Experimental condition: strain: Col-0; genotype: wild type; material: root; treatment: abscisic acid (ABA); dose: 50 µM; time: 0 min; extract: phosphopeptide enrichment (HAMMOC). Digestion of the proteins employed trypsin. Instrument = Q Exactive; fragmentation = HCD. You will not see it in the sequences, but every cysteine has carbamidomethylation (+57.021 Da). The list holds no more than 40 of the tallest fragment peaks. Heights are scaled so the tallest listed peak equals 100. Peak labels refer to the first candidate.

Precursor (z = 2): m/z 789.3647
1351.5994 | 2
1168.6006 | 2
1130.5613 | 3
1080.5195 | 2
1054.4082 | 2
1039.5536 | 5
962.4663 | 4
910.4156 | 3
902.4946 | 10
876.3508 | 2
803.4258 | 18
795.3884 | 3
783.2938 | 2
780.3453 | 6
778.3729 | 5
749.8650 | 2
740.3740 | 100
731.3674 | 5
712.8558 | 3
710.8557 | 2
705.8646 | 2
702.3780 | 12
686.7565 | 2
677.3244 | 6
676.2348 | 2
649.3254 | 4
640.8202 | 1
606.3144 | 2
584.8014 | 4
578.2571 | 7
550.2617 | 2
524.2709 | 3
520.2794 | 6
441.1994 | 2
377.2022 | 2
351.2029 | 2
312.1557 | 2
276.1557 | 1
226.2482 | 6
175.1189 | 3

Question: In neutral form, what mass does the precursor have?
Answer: The value is 1576.715 Da, the product of (m/z − 1.00728) and 2.

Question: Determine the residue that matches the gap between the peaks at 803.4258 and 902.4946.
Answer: The separation is 99.0688, consistent with valine (V) at residue mass 99.0684.

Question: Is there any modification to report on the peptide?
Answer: Yes, as follows: phosphorylation on S1.

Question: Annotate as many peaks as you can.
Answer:
y1 175.1189
y6 702.3780
y7 803.4258
y8 902.4946
y9 1039.5536
y9 2+ 520.2794
y10 1168.6006
y10 2+ 584.8014
y11 2+ 649.3254
y12 2+ 705.8646
b5 676.2348
b7 876.3508
b3-H3PO4 312.1557
b4-H3PO4 441.1994
b5-H3PO4 578.2571
b6-H3PO4 677.3244
b7-H3PO4 778.3729
b9-H3PO4 962.4663
precursor-H3PO4 2+ 740.3740

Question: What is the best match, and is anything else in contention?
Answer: S(ph)LEEHVTPSITER - firm

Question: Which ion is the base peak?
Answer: m/z 740.3740: precursor-H3PO4 2+, the whole peptide after loss of phosphoric acid.